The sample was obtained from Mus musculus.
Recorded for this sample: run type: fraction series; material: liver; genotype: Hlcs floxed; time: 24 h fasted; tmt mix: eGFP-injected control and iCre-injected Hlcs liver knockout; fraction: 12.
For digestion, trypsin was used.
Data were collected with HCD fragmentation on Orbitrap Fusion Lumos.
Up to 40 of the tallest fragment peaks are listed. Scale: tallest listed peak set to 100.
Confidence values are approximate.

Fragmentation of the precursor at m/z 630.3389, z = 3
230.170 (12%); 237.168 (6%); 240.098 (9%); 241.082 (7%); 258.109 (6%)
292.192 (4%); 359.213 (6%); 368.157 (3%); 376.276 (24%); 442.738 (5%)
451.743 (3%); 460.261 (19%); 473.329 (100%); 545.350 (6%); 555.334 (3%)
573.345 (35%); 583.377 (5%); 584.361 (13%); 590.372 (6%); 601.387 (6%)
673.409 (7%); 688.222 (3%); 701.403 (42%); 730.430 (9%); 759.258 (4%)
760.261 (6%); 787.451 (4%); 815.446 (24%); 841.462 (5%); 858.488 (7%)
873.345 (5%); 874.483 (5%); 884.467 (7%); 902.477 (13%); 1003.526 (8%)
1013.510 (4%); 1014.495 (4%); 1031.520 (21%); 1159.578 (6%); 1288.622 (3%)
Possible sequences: {"(tmt)-ETLQNSEQEQPK(tmt)": "99%"}
Elemental formula: C74[13C]8H135N19[15N]2O29; Calculated monoisotopic mass: 1887.9944 Da; Cleavages seen: 11 of 11; Protein: Leucine-rich repeat flightless-interacting protein 1 (Lrrfip1, Q3UZ39); Precursor neutral mass: 1887.995 Da; Residues whose order the peaks leave open: none
Identified fragments: 376.276 is y1+, 473.329 is y2+, 237.168 is y2++, 601.387 is y3+, 730.430 is y4+, 858.488 is y5+, 359.213 is b1+, 460.261 is b2+, 573.345 is b3+, 701.403 is b4+, 815.446 is b5+, 902.477 is b6+, 1031.520 is b7+, 1159.578 is b8+, 1288.622 is b9+, 583.377 is y3-H2O+, 584.361 is y3-NH3+, 841.462 is y5-NH3+, 555.334 is b3-H2O+, 884.467 is b6-H2O+, 1013.510 is b7-H2O+, 1014.495 is b7-NH3+, 545.350 is a3+, 673.409 is a4+, 787.451 is a5+, 874.483 is a6+, 1003.526 is a7+, 240.098 is int(EQ-H2O), 258.109 is int(EQ), 230.170 is intact tag